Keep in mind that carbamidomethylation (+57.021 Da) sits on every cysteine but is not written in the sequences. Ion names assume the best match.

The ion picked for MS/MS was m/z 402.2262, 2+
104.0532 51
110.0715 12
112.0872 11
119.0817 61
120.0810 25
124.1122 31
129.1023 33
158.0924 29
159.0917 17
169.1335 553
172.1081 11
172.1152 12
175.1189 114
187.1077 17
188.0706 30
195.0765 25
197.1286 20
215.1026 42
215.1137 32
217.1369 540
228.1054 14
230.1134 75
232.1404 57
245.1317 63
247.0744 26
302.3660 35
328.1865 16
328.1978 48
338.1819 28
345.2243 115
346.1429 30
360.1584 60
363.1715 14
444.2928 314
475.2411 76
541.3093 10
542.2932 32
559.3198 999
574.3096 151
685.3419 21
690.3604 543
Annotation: y1+ +R at 175.12, y2+ +G at 232.14, y3+ +L at 345.22, y4+ +V at 444.29, y5+ +D at 559.32, y6+ +M at 690.36, b2+ +IM at 245.13, b3+ +D at 360.16, y1-NH3+ at 158.09, y2-NH3+ at 215.11, y3-NH3+ at 328.20, y5-H2O+ at 541.31, y5-NH3+ at 542.29, a2+ at 217.14, int DV-CO at 187.11, int DV at 215.10, int MD at 247.07, int DVL at 328.19, int MDV at 346.14, immonium M at 104.05, immonium R-NH3 at 112.09
Proposed sequence: IMDVLGR (99%)
Elemental formula: C34H62N10O10S
Calculated mass: 802.4371 Da
Bonds covered: 6 of 6
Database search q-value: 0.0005
Protein: ATP synthase subunit beta (atpD, Q5ZRA1)
Residues: 86-92
Organism: Legionella pneumophila
Observed mass: 802.438 Da

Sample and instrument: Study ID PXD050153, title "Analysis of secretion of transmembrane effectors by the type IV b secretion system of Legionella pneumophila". Taxonomy: Legionella pneumophila. The study asks how transmembrane-domain effectors of Legionella pneumophila are secreted by the type IVb (Dot/Icm) secretion system. Bacterial crude membranes were separated on a sucrose density gradient into 12 fractions, and fractions were analysed by in-gel digestion and LC-MS/MS to profile effector localisation. Some inner membrane samples were urea-extracted before analysis. Digestion enzyme: trypsin. The measurements used Q Exactive as the mass spectrometer and HCD for fragmentation.